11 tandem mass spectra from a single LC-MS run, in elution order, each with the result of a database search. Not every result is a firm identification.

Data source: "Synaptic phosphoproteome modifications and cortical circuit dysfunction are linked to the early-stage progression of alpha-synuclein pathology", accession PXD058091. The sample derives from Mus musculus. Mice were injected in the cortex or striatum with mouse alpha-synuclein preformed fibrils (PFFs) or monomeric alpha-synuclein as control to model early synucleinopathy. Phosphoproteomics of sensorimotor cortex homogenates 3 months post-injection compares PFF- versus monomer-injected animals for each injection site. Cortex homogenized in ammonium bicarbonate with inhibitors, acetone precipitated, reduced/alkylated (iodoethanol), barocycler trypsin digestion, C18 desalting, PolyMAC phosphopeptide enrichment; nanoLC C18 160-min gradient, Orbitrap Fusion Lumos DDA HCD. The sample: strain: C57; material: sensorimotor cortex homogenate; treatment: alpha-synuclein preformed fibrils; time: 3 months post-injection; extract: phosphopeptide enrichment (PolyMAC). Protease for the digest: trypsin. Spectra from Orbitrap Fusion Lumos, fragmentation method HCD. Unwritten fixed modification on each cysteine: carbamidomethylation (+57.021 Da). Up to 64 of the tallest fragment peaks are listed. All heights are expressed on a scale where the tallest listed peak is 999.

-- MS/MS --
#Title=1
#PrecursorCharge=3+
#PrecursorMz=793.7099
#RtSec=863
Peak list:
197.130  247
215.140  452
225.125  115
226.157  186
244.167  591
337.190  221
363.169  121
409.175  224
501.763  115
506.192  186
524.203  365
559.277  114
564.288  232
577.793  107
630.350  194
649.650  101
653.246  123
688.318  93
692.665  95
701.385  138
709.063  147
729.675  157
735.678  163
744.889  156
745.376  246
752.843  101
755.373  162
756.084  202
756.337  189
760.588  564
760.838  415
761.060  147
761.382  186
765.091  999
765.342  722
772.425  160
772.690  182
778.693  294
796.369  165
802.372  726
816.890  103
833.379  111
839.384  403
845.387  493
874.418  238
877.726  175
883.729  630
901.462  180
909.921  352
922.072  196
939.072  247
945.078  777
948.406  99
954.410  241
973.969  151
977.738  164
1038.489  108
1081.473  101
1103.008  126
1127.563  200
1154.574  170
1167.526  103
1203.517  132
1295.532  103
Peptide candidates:
  KSS(ph)PKEEVASEPEEAASPTTPK [0.55]
  KS(ph)SPKEEVASEPEEAASPTTPK [0.25]
  KSSPKEEVAS(ph)EPEEAASPTTPK [0.10]
Fragment ions under the best match:
mz,ion
244.167,y2
564.288,y11(2+)
1127.563,y11
630.350,y6
226.157,y2-18
901.462,y9
1154.574,b11-98
755.373,b14-98(2+)
772.425,y8
761.060,parent-98(3+)
701.385,y7
577.793,b11-98(2+)
948.406,b8-17

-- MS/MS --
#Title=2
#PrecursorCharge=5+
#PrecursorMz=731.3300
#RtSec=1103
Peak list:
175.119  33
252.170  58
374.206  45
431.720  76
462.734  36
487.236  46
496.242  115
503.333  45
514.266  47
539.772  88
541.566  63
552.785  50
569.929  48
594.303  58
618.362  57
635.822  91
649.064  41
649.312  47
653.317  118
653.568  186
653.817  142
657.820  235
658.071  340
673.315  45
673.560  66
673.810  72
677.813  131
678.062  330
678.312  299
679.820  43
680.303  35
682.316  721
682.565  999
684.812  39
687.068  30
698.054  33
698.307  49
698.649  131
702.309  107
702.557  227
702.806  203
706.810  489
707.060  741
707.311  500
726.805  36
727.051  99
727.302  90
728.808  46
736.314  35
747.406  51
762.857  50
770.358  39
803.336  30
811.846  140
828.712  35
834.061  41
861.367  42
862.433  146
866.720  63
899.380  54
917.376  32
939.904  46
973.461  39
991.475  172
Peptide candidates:
  RDSDM(ox)ASHIQQPGGHGNPGPAPSPS(ph)PGPGPGPGASER [0.20]
  RDSDM(ox)ASHIQQPGGHGNPGPAPS(ph)PSPGPGPGPGASER [0.20]
  other [0.60]
Fragment ions under the best match:
mz,ion
539.772,y12(2+)
673.315,y7
462.734,y10(2+)
175.119,y1

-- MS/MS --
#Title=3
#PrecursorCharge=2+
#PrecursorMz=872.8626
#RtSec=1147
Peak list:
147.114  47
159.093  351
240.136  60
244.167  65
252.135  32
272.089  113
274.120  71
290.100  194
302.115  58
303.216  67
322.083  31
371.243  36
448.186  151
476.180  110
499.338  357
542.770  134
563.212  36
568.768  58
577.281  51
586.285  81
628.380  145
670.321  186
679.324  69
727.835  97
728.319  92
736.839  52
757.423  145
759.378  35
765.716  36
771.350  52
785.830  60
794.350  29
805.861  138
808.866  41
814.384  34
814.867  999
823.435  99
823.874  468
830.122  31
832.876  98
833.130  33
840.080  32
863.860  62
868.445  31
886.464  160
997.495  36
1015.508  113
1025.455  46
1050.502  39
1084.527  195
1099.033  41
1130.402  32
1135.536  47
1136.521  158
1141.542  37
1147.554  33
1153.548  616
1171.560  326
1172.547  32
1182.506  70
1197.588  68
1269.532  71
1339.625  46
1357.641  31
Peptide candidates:
  SSDWSS(ph)EEEEPVRK [0.99]
Fragment ions:
mz,ion
823.874,parent-98(2+)
499.338,y4
159.093,imm. W
1171.560,y10-98
1084.527,y9-98
290.100,b3
886.464,y7
448.186,a4
628.380,y5
757.423,y6
542.770,y9-98(2+)
1015.508,y8
272.089,b3-18
476.180,b4
728.319,y11(2+)
586.285,y10-98(2+)
1269.532,y10
274.120,int. WS
1182.506,y9
679.324,y11-98(2+)
303.216,y2
863.860,parent-18(2+)
785.830,y12(2+)
302.115,int. DW
736.839,y12-98(2+)
147.114,y1
997.495,y8-18
563.212,b5
1357.641,y11-98

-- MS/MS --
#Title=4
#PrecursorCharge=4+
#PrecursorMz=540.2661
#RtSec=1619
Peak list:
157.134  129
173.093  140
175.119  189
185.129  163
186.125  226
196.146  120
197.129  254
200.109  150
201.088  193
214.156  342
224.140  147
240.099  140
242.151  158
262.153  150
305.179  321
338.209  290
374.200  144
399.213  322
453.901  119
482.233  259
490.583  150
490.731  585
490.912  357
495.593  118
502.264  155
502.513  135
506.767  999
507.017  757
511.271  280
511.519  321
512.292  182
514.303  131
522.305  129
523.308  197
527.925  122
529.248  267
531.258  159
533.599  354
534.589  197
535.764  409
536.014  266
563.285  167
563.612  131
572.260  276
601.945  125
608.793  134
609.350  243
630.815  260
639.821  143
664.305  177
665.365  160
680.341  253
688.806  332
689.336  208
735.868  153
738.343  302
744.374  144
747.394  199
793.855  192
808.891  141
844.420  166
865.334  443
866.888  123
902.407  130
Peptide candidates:
  QLLAEQVSSHTTSS(ph)PLHSR [0.30]
  QLLAEQVSS(ph)HTTSSPLHSR [0.20]
  QLLAEQVS(ph)SHTTSSPLHSR [0.15]
  QLLAEQVSSHTTS(ph)SPLHSR [0.15]
  other [0.20]
Fragment ions under the best match:
mz,ion
535.764,parent-18(4+)
214.156,a2
688.806,y12(2+)
399.213,y3
305.179,y5(2+)
738.343,y13(2+)
338.209,b3-17
536.014,parent-17(4+)
609.350,y5
793.855,y14-17(2+)
175.119,y1
512.292,y4
665.365,b6-18
242.151,b2
200.109,y3(2+)
262.153,y2
224.140,b2-18
639.821,b12-17(2+)
902.407,y16(2+)
601.945,y16(3+)
866.888,y15(2+)

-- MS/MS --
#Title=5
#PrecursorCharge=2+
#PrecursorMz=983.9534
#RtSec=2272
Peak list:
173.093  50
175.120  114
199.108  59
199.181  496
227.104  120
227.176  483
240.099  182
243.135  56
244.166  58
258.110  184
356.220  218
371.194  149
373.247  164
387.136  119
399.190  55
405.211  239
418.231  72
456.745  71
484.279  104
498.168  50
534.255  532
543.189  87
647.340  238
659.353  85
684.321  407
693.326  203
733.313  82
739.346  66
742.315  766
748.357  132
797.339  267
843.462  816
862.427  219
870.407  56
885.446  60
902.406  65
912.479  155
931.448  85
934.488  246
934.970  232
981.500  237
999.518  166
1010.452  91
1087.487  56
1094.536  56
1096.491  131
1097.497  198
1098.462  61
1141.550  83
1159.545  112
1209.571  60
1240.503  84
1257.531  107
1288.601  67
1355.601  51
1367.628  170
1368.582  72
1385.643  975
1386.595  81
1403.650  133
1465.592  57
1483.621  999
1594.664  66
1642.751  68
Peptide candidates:
  IIEQPECSS(ph)PVIETER [0.99]
Fragment ions:
mz,ion
1483.621,y12
1385.643,y12-98
843.462,y7
742.315,y12(2+)
534.255,y4
199.181,a2
227.176,b2
797.339,y13-18(2+)
405.211,y3
647.340,y5
934.970,parent-98(2+)
356.220,b3
693.326,y12-98(2+)
1097.497,y9
258.110,int. EQ
240.099,int. EQ-18
999.518,y9-98
912.479,y8-98
371.194,int. IEQ
227.104,int. PE
387.136,int. PEC
175.120,y1
1159.545,y10-98
1257.531,y10
484.279,b4
1010.452,y8
1240.503,y10-17
733.313,y12-18(2+)
456.745,y8-98(2+)
1642.751,y14-98
1288.601,y11-98
1594.664,y13-17
199.108,int. PE-28
870.407,b7
243.135,int. IE

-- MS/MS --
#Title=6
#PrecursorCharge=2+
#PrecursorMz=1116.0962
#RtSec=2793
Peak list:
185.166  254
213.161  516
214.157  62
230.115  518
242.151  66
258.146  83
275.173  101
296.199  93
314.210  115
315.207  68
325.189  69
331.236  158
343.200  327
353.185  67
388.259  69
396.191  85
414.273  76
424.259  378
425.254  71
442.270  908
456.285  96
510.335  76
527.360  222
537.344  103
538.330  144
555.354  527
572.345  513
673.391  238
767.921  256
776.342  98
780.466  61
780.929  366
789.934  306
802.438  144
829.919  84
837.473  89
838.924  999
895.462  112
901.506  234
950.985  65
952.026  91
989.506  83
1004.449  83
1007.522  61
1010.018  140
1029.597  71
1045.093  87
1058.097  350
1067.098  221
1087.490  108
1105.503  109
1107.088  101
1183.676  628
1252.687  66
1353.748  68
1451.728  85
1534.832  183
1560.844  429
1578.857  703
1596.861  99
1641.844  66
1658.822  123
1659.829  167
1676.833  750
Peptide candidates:
  VITQIPGATS(ph)PGKVETPSLQK [0.95]
Fragment ions:
mz,ion
838.924,y16(2+)
442.270,b4
1676.833,y16
1578.857,y16-98
1183.676,y11
555.354,b5
230.115,int. TQ
213.161,b2
572.345,y5
424.259,b4-18
343.200,int. ITQ
789.934,y16-98(2+)
185.166,a2
673.391,y6
901.506,y8
527.360,a5
1067.098,parent-98(2+)
1659.829,y16-18 M+1
538.330,b5-17
802.438,y7
1010.018,y19(2+)
1658.822,y16-18
314.210,b3
895.462,y17(2+)
537.344,b5-18
1107.088,parent-18(2+)
275.173,y2
456.285,int. ITQI
296.199,b3-18
1451.728,y13
829.919,y16-18(2+)
258.146,y2-17
414.273,a4
1029.597,y9
388.259,y3
325.189,int. ITQ-18
1353.748,y13-98
1252.687,y12-98
242.151,int. QI
1641.844,b16-18
950.985,y18-17(2+)
214.157,int. QI-28
780.466,b8

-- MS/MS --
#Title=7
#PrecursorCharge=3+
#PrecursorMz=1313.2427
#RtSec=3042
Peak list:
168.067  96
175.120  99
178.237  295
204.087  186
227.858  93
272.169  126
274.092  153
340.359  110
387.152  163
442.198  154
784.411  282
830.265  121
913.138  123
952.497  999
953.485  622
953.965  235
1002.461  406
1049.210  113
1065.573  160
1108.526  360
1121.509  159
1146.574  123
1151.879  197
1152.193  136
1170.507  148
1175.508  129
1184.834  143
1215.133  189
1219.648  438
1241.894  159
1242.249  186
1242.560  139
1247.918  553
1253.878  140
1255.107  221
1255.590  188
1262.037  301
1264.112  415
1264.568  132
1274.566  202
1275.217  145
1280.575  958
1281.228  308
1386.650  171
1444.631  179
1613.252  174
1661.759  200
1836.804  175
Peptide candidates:
  AAEDMPEAEQDLERAPT(ph)PGGGHPDS(ph)PGLPAPAGQQQR [0.90]
Fragment ions:
mz,ion
952.497,y9
1280.575,parent-98(3+)
953.485,y20-98(2+)
1219.648,y12
1002.461,y20(2+)
784.411,y7
1661.759,y32-98(2+)
1444.631,b28-98(2+)
1836.804,b17-98
1613.252,y31-98(2+)
1386.650,y13
387.152,b4
1065.573,y10
1121.509,b22-98(2+)
1170.507,b22(2+)
175.120,y1

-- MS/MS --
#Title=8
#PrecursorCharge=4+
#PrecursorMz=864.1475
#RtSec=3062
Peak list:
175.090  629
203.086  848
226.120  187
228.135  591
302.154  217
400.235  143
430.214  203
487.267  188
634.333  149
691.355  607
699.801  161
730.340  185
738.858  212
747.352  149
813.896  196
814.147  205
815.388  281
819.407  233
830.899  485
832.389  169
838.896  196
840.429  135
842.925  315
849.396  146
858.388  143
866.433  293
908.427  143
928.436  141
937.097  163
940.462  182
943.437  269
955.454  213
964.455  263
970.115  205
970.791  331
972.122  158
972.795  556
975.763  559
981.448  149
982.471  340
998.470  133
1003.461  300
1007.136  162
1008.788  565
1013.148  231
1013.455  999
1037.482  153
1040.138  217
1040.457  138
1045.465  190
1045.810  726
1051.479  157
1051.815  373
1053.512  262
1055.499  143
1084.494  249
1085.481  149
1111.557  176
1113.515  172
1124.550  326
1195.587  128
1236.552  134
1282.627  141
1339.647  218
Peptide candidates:
  AMVQVSDQTMHSIPTS(ph)PSHGSAAAYQGFSPQR [0.95]
Fragment ions:
mz,ion
1013.455,y19(2+)
203.086,b2
175.090,a2
691.355,y6
228.135,int. VQ
1008.788,y28(3+)
975.763,y27(3+)
830.899,y16(2+)
1051.815,y29(3+) M+1
982.471,y8
1124.550,y10
943.437,b9-17
964.455,y8-18
1053.512,y9
1084.494,y30(3+)
819.407,y7
1339.647,y13
302.154,b3
738.858,y14(2+)
430.214,b4
813.896,b15(2+)
487.267,y4
226.120,int. PQ
730.340,y14-17(2+)
1113.515,y21(2+)
1051.479,y29(3+)
1037.482,b20-98(2+)
634.333,y5
400.235,y3
1282.627,y12
1236.552,b24(2+)
1195.587,y11

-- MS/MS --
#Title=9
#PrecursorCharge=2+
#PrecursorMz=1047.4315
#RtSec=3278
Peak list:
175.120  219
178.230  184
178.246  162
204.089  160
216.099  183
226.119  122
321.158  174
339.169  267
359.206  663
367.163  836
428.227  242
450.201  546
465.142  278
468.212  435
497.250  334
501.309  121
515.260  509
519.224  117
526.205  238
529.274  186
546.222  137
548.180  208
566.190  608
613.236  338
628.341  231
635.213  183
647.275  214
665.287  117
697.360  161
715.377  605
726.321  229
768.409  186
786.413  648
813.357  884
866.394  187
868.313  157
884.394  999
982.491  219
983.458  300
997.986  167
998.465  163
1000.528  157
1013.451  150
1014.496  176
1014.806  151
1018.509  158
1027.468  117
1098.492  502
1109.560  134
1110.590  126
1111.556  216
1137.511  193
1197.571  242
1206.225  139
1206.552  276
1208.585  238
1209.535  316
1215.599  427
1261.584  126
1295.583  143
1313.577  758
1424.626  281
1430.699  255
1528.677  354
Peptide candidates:
  (pyro)-QS(ph)SVTSQSQDVASLSS(ph)PSR [0.50]
  (pyro)-QSS(ph)VTSQSQDVASLSS(ph)PSR [0.50]
Fragment ions under the best match:
mz,ion
884.394,y8
813.357,y7
367.163,b4-98
1313.577,y12
359.206,y3
786.413,y8-98
566.190,b5
715.377,y7-98
515.260,y5-98
1098.492,y10
468.212,b5-98
1215.599,y12-98
1528.677,y14
613.236,y5
1209.535,y11-17
983.458,y9
1424.626,y13-17
465.142,b4
1430.699,y14-98
428.227,y4-98
526.205,y4
628.341,y6-98
726.321,y6
175.120,y1
548.180,b5-18
866.394,y8-18
216.099,int. SQ
635.213,b6-18
868.313,b8
1295.583,y12-18

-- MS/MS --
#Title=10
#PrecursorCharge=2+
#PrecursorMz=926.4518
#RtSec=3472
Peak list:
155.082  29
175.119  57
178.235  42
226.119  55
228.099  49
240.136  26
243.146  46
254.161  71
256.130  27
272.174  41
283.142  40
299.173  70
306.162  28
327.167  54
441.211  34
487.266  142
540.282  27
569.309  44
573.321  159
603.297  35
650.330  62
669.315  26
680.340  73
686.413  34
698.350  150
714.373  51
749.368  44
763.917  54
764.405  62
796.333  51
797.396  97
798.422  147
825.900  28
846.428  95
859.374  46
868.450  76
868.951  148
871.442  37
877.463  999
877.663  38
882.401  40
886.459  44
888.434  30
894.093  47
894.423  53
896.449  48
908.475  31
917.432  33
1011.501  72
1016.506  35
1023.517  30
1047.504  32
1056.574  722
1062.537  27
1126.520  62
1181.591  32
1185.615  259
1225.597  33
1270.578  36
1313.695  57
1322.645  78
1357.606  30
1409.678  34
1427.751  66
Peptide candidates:
  SAS(ph)VNKEPICLPGIMR [0.75]
  S(ph)ASVNKEPICLPGIMR [0.20]
Fragment ions under the best match:
mz,ion
877.463,parent-98(2+)
1056.574,y9
1185.615,y10
573.321,y5
698.350,b7-98
798.422,y14-98(2+)
846.428,y7
1427.751,y12
1313.695,y11
175.119,y1
763.917,y13(2+)
327.167,b4-98
796.333,b7
714.373,y12(2+)
228.099,b3-98
243.146,int. NK
569.309,b6-98
441.211,b5-98
686.413,y6
917.432,parent-18(2+)
1181.591,b11-98
908.475,b9-98
155.082,int. PG
306.162,y2

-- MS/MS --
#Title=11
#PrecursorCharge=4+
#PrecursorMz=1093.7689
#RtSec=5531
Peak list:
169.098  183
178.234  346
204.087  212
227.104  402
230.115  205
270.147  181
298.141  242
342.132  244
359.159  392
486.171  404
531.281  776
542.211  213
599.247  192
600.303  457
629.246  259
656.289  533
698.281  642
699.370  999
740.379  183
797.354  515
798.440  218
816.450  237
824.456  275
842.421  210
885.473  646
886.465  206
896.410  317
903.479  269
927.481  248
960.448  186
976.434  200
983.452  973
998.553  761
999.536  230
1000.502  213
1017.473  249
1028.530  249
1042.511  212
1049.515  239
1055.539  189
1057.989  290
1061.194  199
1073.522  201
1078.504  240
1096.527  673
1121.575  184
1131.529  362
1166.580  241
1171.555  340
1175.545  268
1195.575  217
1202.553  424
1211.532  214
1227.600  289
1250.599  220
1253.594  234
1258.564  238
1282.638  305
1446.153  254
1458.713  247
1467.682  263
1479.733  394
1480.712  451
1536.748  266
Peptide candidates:
  TQEPAEPQKDELLGFTDQSFSPEDAESLSVLSVVS(ph)PDTAK [0.90]
Fragment ions:
mz,ion
699.370,y7-98
983.452,y9
531.281,y5
998.553,y10-98
1096.527,y10
885.473,y9-98
698.281,y6
656.289,b6
797.354,y7
600.303,y6-98
227.104,int. EP
1479.733,b13
359.159,b3
1131.529,b20(2+)
896.410,y8
1282.638,y12
1057.989,b19(2+)
1536.748,b14
629.246,int. PEDAES
342.132,b3-17
298.141,int. EPA
1078.504,y10-18
798.440,y8-98
1195.575,y11
542.211,int. PEDAE
842.421,b15(2+)
230.115,b2
169.098,int. PA
740.379,b13(2+)